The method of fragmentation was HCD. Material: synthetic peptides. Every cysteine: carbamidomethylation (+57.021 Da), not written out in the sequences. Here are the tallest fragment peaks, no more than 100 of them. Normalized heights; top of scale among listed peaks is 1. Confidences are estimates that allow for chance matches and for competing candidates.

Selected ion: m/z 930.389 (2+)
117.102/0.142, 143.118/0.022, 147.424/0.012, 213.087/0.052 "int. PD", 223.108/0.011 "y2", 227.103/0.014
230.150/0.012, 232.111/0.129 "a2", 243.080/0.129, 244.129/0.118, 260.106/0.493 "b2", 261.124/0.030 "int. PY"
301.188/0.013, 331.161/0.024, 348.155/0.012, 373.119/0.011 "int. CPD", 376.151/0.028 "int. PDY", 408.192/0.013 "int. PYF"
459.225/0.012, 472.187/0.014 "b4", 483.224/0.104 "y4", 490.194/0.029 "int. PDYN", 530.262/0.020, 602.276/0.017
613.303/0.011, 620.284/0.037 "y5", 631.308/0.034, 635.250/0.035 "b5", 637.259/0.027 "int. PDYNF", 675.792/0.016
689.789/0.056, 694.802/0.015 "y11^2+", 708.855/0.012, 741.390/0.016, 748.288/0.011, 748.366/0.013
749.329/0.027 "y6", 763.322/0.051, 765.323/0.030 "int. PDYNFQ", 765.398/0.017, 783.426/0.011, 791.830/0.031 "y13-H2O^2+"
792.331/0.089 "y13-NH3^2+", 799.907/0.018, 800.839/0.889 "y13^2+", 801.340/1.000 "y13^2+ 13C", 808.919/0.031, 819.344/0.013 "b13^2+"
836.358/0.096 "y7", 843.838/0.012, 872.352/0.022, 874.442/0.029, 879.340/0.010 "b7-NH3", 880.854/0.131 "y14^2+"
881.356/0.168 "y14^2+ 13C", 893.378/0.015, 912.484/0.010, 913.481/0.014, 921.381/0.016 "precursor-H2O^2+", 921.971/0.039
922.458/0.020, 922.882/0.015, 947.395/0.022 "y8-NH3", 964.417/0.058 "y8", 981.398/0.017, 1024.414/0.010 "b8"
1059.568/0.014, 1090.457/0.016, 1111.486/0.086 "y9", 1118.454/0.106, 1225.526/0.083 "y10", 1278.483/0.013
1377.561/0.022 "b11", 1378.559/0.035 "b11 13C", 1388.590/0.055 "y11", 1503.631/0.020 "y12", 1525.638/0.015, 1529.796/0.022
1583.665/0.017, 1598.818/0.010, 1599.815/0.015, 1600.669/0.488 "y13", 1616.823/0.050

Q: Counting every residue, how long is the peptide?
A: Residues: 15.

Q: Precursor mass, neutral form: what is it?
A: 1858.763 Da, i.e. (m/z − 1.00728) × 2.

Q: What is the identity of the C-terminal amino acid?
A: G, that is, glycine.

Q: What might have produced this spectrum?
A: VCPDYNFQSEHPYFG
Reliability: almost certain
Close rivals: n/a